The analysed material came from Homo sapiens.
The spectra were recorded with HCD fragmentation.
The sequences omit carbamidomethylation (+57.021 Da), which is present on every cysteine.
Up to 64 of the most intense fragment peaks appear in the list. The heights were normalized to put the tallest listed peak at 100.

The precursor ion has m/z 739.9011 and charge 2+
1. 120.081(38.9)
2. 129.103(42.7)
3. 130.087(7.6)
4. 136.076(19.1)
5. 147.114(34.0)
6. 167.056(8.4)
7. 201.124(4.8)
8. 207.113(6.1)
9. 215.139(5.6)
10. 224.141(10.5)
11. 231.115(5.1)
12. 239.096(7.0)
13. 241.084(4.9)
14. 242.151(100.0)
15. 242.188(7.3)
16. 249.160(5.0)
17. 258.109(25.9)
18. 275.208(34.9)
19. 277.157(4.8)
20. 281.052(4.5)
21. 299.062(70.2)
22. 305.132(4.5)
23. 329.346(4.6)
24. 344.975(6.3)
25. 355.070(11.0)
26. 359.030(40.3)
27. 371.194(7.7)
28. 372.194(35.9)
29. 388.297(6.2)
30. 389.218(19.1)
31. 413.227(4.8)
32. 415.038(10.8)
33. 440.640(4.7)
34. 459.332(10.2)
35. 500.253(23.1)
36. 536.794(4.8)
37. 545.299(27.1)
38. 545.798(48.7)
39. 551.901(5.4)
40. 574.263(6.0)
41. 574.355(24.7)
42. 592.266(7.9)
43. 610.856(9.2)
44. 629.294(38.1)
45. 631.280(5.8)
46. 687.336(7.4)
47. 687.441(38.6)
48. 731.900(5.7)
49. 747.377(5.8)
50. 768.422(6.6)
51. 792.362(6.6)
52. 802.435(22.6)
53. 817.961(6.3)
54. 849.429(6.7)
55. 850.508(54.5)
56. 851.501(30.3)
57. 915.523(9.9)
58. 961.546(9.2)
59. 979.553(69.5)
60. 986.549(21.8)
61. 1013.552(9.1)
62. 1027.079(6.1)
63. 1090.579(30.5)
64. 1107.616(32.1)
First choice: [Gln->pyro-Glu]-QFLQEYLDAIKK
Conf.: confident, 99%
PTMs: cyclisation to pyroglutamate on the N-terminus; Molecular formula: C70H107N15O20; Theoretical neutral mass: 1477.7817 Da; From protein: Serpin B4 (SERPINB4, P48594); Organism: Homo sapiens; Observed mass: 1477.788 Da; Residues whose order the peaks leave open: Q1-F2
Labelled peaks:
1. 120.081(38.9) Imm-F
2. 129.103(42.7) y1-H2O
3. 130.087(7.6) y1-NH3
4. 136.076(19.1) Imm-Y
5. 147.114(34.0) y1
6. 167.056(8.4) unassigned
7. 201.124(4.8) unassigned
8. 207.113(6.1) unassigned
9. 215.139(5.6) unassigned
10. 224.141(10.5) unassigned
11. 231.115(5.1) a2
12. 239.096(7.0) unassigned
13. 241.084(4.9) unassigned
14. 242.151(100.0) internal LQ
15. 242.188(7.3) internal IK
16. 249.160(5.0) internal YL-CO
17. 258.109(25.9) internal QE
18. 275.208(34.9) y2
19. 277.157(4.8) internal YL
20. 281.052(4.5) unassigned
21. 299.062(70.2) unassigned
22. 305.132(4.5) unassigned
23. 329.346(4.6) unassigned
24. 344.975(6.3) unassigned
25. 355.070(11.0) unassigned
26. 359.030(40.3) unassigned
27. 371.194(7.7) internal LQE
28. 372.194(35.9) b3
29. 388.297(6.2) y3
30. 389.218(19.1) internal FLQ
31. 413.227(4.8) unassigned
32. 415.038(10.8) unassigned
33. 440.640(4.7) unassigned
34. 459.332(10.2) y4
35. 500.253(23.1) b4
36. 536.794(4.8) unassigned
37. 545.299(27.1) y9-H2O^2
38. 545.798(48.7) y9-NH3^2
39. 551.901(5.4) unassigned
40. 574.263(6.0) unassigned
41. 574.355(24.7) y5
42. 592.266(7.9) unassigned
43. 610.856(9.2) y10^2
44. 629.294(38.1) b5
45. 631.280(5.8) unassigned
46. 687.336(7.4) unassigned
47. 687.441(38.6) y6
48. 731.900(5.7) unassigned
49. 747.377(5.8) unassigned
50. 768.422(6.6) unassigned
51. 792.362(6.6) b6
52. 802.435(22.6) unassigned
53. 817.961(6.3) unassigned
54. 849.429(6.7) unassigned
55. 850.508(54.5) y7
56. 851.501(30.3) unassigned
57. 915.523(9.9) unassigned
58. 961.546(9.2) y8-H2O
59. 979.553(69.5) y8
60. 986.549(21.8) unassigned
61. 1013.552(9.1) unassigned
62. 1027.079(6.1) unassigned
63. 1090.579(30.5) y9-NH3
64. 1107.616(32.1) y9